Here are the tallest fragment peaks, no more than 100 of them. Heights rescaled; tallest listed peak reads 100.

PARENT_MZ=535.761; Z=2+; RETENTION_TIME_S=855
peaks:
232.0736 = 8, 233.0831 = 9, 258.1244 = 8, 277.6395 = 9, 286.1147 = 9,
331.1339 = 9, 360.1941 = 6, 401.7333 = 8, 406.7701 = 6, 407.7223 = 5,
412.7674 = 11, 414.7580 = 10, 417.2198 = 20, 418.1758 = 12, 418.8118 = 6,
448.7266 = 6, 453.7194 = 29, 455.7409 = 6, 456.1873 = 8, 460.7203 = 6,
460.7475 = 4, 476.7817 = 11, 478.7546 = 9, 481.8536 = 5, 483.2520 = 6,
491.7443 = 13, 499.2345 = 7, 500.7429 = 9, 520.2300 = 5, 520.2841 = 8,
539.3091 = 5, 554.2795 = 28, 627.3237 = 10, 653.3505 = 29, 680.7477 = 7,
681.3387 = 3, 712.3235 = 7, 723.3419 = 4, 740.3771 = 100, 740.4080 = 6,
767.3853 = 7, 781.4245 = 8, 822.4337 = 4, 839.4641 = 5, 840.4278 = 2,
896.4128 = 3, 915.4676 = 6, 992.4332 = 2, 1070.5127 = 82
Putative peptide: AC(cam)VSVHGANR
Certainty: 0.99
Alternative assignments: none
Cleavages seen: 7 of 9
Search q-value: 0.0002
Protein's organism: Caulobacter vibrioides
Precursor neutral mass: 1069.507 Da
Order not fixed by the main ion series: A1-C2, A8-N9
Assignments: 740.3771 y7 | 1070.5127 precursor | 653.3505 y6 | 554.2795 y5 | 417.2198 y4 | 418.1758 b4 | 277.6395 y5^2+ | 232.0736 b2 | 499.2345 b5-H2O | 360.1941 y3 | 839.4641 y8 | 723.3419 y7-NH3 | 822.4337 y8-NH3 | 896.4128 b9

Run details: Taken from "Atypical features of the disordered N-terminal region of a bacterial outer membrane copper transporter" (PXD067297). The sample is from Caulobacter vibrioides NA1000. Sample conditions: strain: NA1000; medium: PYE. The enzyme used for digestion was trypsin. The peptides were measured on timsTOF Pro.